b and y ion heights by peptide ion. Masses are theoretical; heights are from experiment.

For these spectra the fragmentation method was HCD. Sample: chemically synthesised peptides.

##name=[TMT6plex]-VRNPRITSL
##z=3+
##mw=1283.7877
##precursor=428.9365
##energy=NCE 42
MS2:
243.174:100.0% [b2++]
300.195:100.0% [b3++]
132.102:90.3% [y1]
219.134:48.4% [y2]
329.239:41.9% [b1]
686.420:22.6% [y6]
426.772:19.4% [b5++]
485.340:16.1% [b2]
348.721:12.9% [b4++]
696.435:12.9% [b4]
800.462:9.7% [y7]
433.266:6.5% [y4]
483.314:6.5% [b6++]
478.785:3.2% [y8++]
533.838:3.2% [b7++]
599.383:3.2% [b3]

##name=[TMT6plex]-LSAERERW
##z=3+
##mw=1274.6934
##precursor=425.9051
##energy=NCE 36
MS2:
430.286:100.0% [b2]
501.323:55.0% [b3]
343.254:54.0% [b1]
630.366:28.0% [b4]
490.241:26.0% [y3]
361.198:24.0% [y2]
458.258:21.0% [b6++]
393.737:17.0% [b5++]
323.675:14.0% [y4++]
205.097:8.0% [y1]
933.454:4.0% [y7]
423.714:3.0% [y6++]
646.342:3.0% [y4]
915.510:3.0% [b6]
388.196:2.0% [y5++]
536.309:2.0% [b7++]

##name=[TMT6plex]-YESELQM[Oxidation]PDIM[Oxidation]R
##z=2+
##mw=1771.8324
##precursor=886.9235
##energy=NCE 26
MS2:
435.238:100.0% [y3]
1338.609:67.0% [b9]
979.493:65.0% [b6]
522.276:64.0% [b2]
738.351:55.0% [b4]
1126.529:55.0% [b7]
851.435:43.0% [b5]
175.119:38.0% [y1]
393.234:35.0% [b1]
647.318:27.0% [y5]
1251.571:20.0% [y10]
609.308:17.0% [b3]
1035.496:16.0% [y8]
794.354:15.0% [y6]
1380.613:12.0% [y11]
1451.693:11.0% [b10]
922.412:8.0% [y7]
1164.539:6.0% [y9]
1598.728:5.0% [b11]
322.154:4.0% [y2]

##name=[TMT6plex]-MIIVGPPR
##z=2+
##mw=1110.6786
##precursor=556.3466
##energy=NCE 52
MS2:
474.295:100.0% [b2]
361.211:99.0% [b1]
587.379:55.0% [b3]
175.119:26.0% [y1]
426.246:13.0% [y4]
369.224:10.0% [y3]
686.447:8.0% [b4]
272.172:7.0% [y2]
525.314:6.0% [y5]
743.469:6.0% [b5]
638.398:4.0% [y6]
751.482:3.0% [y7]

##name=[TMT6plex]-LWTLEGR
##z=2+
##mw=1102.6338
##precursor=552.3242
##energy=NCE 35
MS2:
232.140:100.0% [y2]
343.254:40.0% [b1]
872.508:32.0% [b5]
630.381:28.0% [b3]
761.394:28.0% [y6]
175.119:22.0% [y1]
743.465:20.0% [b4]
529.334:17.0% [b2]
575.315:12.0% [y5]
929.529:8.0% [b6]
474.267:5.0% [y4]
361.183:3.0% [y3]

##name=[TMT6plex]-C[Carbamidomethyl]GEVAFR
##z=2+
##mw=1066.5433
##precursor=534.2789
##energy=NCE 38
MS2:
175.119:100.0% [y1]
746.370:93.0% [b5]
576.265:85.0% [b3]
675.333:72.0% [b4]
492.293:32.0% [y4]
678.357:24.0% [y6]
893.439:21.0% [b6]
390.201:17.0% [b1]
393.224:8.0% [y3]
447.222:7.0% [b2]
322.187:6.0% [y2]
621.336:5.0% [y5]

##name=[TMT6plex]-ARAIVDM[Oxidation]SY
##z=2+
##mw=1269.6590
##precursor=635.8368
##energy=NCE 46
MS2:
428.266:100.0% [b6++]
855.525:33.0% [b6]
182.081:30.0% [y1]
321.218:13.0% [b4++]
269.113:10.0% [y2]
641.430:10.0% [b4]
457.308:9.0% [b2]
301.207:8.0% [b1]
370.753:7.0% [b5++]
528.346:7.0% [b3]
740.498:7.0% [b5]

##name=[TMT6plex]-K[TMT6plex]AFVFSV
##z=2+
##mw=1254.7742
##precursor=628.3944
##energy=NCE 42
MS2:
452.805:100.0% [b4++]
205.118:32.4% [y2]
805.534:32.4% [b3]
526.339:29.7% [b5++]
587.428:24.3% [b1]
658.465:21.6% [b2]
904.602:13.5% [b4]
118.086:8.1% [y1]
569.855:8.1% [b6++]
352.187:2.7% [y3]

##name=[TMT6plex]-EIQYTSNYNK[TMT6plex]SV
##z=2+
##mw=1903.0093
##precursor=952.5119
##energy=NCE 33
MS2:
359.213:100.0% [b1]
600.355:76.0% [b3]
472.297:70.0% [b2]
850.456:61.0% [b10++]
893.972:41.0% [b11++]
1141.605:40.0% [y8]
763.419:37.0% [b4]
1304.668:35.0% [y9]
1040.557:33.0% [y7]
676.419:30.0% [y4]
1432.727:26.0% [y10]
864.466:25.0% [b5]
562.376:22.0% [y3]
839.482:20.0% [y5]
1545.811:18.0% [y11]
1228.605:13.0% [b8]
1065.541:12.0% [b7]
1342.648:9.0% [b9]

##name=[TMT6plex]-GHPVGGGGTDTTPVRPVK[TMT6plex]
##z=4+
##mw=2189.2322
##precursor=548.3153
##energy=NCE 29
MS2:
785.941:100.0% [y14++]
424.251:48.0% [b2]
757.430:15.0% [y13++]
563.861:13.0% [y8++]
310.690:12.0% [b4++]
589.670:12.0% [y16+++]
835.475:8.0% [y15++]
728.920:7.0% [y12++]
376.276:6.0% [y1]
621.374:6.0% [y9++]
700.409:6.0% [y11++]
261.155:5.0% [b3++]
339.200:5.0% [b5++]
671.898:4.0% [y10++]
532.770:3.0% [b10++]
212.629:2.0% [b2++]
287.192:2.0% [b1]
367.711:2.0% [b6++]
462.813:2.0% [y6++]
513.337:2.0% [y7++]
572.397:2.0% [y3]
884.002:2.0% [y16++]
424.732:1.0% [b8++]
583.294:1.0% [b11++]

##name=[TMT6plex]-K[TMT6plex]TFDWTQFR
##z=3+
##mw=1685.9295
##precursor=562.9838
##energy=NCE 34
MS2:
475.789:100.0% [b4++]
737.373:43.0% [y5]
683.382:29.0% [b7++]
175.119:23.0% [y1]
619.353:23.0% [b6++]
568.829:15.0% [b5++]
294.218:9.0% [b1++]
344.742:9.0% [b2++]
551.294:8.0% [y4]
756.916:8.0% [b8++]
418.276:7.0% [b3++]
852.400:7.0% [y6]
322.187:3.0% [y2]
450.246:3.0% [y3]
999.468:3.0% [y7]
1100.516:3.0% [y8]

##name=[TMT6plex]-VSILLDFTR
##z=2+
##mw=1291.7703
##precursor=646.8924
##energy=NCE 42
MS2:
423.235:100.0% [y3]
175.119:63.0% [y1]
870.550:56.0% [b6]
642.439:53.0% [b4]
529.355:48.0% [b3]
416.271:38.0% [b2]
329.239:34.0% [b1]
964.546:31.0% [y8]
755.523:12.0% [b5]
764.430:9.0% [y6]
276.167:8.0% [y2]
538.262:8.0% [y4]
651.346:7.0% [y5]
877.514:7.0% [y7]
1017.618:4.0% [b7]

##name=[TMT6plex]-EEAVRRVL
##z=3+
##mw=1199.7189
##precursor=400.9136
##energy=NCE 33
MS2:
359.213:100.0% [b1]
488.255:90.0% [b2]
357.243:56.0% [y6++]
559.292:55.0% [b3]
421.764:24.0% [y7++]
387.271:16.0% [y3]
132.102:15.0% [y1]
407.735:9.0% [b5++]
485.785:8.0% [b6++]
231.170:5.0% [y2]
658.361:5.0% [b4]